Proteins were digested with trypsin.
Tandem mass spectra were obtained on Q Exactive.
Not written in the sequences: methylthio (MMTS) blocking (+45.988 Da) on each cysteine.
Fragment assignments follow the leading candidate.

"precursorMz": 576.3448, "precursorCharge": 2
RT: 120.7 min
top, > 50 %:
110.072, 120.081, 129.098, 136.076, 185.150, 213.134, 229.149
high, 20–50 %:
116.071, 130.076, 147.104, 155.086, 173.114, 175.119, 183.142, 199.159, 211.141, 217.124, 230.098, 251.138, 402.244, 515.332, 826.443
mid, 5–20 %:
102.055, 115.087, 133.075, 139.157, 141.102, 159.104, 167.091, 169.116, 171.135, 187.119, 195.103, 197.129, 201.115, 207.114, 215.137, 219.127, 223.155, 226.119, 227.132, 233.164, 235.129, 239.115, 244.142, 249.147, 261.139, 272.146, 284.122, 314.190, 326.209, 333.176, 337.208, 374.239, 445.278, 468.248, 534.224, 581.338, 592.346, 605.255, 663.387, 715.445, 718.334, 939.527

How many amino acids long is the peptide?
10 residues long.

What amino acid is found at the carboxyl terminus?
It is lysine (K).

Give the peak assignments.
y3 374.239, y4 445.278, y5 592.346, y6 663.387, y7 826.443, y8 939.527, immonium F 120.081, immonium Y 136.076

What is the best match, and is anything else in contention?
VLIYAFANLK
Estimated probability: 0.99

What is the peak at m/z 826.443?
m/z 826.443 corresponds to y7, i.e. the last 7 residues (YAFANLK), charge 1+.

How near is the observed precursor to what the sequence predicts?
We calculate m/z 576.3448, so the error is 0.0 ppm.

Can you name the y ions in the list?
y3, y4, y5, y6, y7 and y8.